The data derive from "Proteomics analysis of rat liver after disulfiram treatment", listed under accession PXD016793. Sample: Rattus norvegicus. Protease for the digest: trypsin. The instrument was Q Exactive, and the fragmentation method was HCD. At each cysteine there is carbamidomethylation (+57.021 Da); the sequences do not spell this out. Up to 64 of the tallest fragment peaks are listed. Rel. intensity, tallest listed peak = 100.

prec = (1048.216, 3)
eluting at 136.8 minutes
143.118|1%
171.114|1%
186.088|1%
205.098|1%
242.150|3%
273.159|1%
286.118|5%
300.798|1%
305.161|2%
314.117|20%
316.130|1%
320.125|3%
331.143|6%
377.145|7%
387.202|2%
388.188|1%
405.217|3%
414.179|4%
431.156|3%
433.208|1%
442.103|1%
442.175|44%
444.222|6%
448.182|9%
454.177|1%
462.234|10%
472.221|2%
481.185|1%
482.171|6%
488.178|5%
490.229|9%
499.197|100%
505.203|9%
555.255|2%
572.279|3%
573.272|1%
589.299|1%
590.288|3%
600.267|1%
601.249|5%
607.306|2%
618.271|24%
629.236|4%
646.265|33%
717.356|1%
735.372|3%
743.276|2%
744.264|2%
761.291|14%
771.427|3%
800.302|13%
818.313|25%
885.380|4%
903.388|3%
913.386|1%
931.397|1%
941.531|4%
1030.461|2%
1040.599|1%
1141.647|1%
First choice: AFALVSQAYTSIIADDFAAFVGLPVEEAVK
Confidence in the match: low, 60%
Peak identities: 941.531 -> y9+, 771.427 -> y7+, 1040.599 -> y10+